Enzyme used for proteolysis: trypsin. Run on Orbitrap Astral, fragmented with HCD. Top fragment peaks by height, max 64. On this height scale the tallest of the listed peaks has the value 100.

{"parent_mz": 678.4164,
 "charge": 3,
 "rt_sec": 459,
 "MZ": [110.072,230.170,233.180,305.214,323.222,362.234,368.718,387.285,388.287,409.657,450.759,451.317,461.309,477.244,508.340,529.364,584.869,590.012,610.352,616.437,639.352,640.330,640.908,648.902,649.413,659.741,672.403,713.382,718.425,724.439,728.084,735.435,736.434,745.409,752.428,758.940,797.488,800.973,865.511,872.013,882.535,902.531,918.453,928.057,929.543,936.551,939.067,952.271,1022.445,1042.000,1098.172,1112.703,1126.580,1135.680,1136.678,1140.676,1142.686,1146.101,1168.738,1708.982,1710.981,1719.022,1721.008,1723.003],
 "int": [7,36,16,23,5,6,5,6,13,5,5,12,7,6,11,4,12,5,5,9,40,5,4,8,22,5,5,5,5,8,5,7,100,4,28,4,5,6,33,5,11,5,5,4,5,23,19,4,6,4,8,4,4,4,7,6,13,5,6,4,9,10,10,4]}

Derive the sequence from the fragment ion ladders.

Taking the precursor at m/z 678.4164 with its charge of 3+, we get a neutral mass of 2032.227 Da.

With water plus a proton (19.018) as the starting point, the y ladder from the C-terminus reads:
y1 451.317: +432.299 = K(+304.21)
y2 508.340: +57.023 = G
y4 736.434: +228.094 = a gap that may be D + L/I, or E + V, or M + P, or N + N (this step gives no order)
y5 1168.738: +432.304 = K(+304.21)
From: last y ion; to: whole peptide (MH+); difference: 864.50 = unidentified residues

In the b series, reading runs from the N-terminus and begins at a proton (1.007):
b1 362.234: +361.227 = G with the terminal +304.21
b3 639.352: +277.118 = a gap that may be N + Y (this step gives no order)
b4 752.428: +113.076 = L/I
b5 865.511: +113.083 = L/I

These singly charged ions give only part of the sequence: (tmtpro)-G[277.118]LLK(tmtpro)[228.094]GK(tmtpro). L is written for L/I.

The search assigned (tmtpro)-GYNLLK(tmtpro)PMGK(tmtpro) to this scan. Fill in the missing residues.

YN accounts for the 277.118 gap (calc. 277.106).
PM accounts for the 228.094 gap (calc. 228.093).
The peptide's calculated mass is 2032.232 Da.

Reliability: confident
Peak assignments: [(305.214, "whole tag"), (362.234, "b1"), (368.718, "y4++"), (451.317, "y1"), (508.340, "y2"), (584.869, "y5++"), (639.352, "b3"), (640.908, "b6-NH3++"), (649.413, "b6++"), (672.403, "p-H2O+++"), (718.425, "y4-H2O"), (736.434, "y4"), (752.428, "b4"), (865.511, "b5"), (1168.738, "y5")]